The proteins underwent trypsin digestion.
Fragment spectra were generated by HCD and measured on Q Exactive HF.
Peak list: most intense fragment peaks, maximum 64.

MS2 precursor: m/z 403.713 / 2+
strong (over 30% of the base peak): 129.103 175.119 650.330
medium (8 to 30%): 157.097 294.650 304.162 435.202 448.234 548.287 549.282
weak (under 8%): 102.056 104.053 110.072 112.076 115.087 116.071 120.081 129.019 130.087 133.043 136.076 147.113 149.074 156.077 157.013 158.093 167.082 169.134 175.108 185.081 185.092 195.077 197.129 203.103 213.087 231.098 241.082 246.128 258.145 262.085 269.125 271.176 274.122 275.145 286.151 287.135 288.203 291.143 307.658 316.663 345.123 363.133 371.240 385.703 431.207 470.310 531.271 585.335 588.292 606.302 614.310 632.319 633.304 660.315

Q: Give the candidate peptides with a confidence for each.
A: GVTTC(cam)LR
Reliability: almost certain, 98%

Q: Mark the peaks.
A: [(175.119, "y1"), (288.203, "y2"), (448.234, "y3"), (549.282, "y4"), (275.145, "y4++"), (650.330, "y5"), (157.097, "b2"), (258.145, "b3"), (158.093, "y1-NH3"), (271.176, "y2-NH3"), (431.207, "y3-NH3"), (531.271, "y4-H2O"), (633.304, "y5-NH3"), (316.663, "y5-H2O++"), (129.103, "a2"), (175.108, "int(TT-CO)"), (185.092, "int(TT-H2O)"), (203.103, "int(TT)"), (246.128, "int(C(cam)L-CO)"), (262.085, "int(TC(cam))"), (274.122, "int(C(cam)L)"), (345.123, "int(TTC(cam)-H2O)"), (363.133, "int(TTC(cam))"), (133.043, "Imm-C(cam)")]

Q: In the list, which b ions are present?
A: b2 and b3.

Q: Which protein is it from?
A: Tubulin beta-4A chain (TUBB4A, P04350), residues 235 to 241; the same sequence is also encoded elsewhere (other genes: 6).

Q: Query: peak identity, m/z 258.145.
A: At m/z 258.145: b3, corresponding to the first 3 residues (GVT), charge 1+.